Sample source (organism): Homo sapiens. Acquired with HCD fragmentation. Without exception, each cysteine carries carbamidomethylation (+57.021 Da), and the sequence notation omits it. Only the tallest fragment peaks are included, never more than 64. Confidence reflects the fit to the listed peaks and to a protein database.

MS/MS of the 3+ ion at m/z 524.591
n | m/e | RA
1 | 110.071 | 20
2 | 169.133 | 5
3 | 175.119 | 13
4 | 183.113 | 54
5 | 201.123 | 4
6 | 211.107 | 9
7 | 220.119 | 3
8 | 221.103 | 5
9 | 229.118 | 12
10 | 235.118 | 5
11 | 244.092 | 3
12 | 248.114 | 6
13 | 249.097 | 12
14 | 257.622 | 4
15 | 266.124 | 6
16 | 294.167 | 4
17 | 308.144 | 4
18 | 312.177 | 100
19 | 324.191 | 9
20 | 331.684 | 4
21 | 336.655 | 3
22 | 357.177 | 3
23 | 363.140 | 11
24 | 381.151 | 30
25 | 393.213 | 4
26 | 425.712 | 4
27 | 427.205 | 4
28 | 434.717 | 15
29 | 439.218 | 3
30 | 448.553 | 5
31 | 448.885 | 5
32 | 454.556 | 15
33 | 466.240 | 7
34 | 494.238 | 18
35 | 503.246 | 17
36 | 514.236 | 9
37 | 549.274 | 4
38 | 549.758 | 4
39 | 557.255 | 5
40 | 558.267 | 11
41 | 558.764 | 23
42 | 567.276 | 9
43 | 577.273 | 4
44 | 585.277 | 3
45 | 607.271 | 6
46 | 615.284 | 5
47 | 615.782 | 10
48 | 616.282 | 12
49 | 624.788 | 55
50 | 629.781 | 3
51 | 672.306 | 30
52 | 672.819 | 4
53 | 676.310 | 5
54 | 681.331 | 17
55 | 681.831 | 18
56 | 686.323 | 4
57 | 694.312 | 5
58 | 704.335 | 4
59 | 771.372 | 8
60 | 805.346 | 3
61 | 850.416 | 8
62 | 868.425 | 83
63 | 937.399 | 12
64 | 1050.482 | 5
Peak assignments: 175.119 y1 +R, 312.177 y2 +H, 427.205 y3 +D, 514.236 y4 +S, 257.622 y4^2, 615.284 y5 +T, 308.144 y5^2, 672.306 y6 +G, 336.655 y6^2, 771.372 y7 +V, 868.425 y8 +P, 434.717 y8^2, 503.246 y9^2 +H, 624.788 y11^2 +DQ, 681.331 y12^2 +L, 454.556 y12^3, 211.107 b2 +(-17.03)-QV, 324.191 b3 +L, 439.218 b4 +D, 567.276 b5 +Q, 704.335 b6 +H, 294.167 y2-18, 850.416 y8-18, 425.712 y8-18^2, 494.238 y9-18^2, 558.267 y10-18^2, 558.764 y10-17^2, 615.782 y11-18^2, 672.819 y12-17^2, 686.323 b6-18, 183.113 a2, 201.123 int(LD-28), 229.118 int(LD), 235.118 int(HP), 244.092 int(DQ), 266.124 int(QH), 357.177 int(LDQ), 381.151 int(DQH), 557.255 int(PVGTSD), 110.071 imm. H, 616.282 y11-18^2 iso1, 681.831 y12^2 iso1
First choice: (-17.03)-QVLDQHPVGTSDHR
Probability: 0.99
Modifications: cyclisation to pyroglutamate on the N-terminus; Formula: C66H102N22O23; Explained intensity: 85%; Backbone bonds with an ion: 12 of 13; Organism: Homo sapiens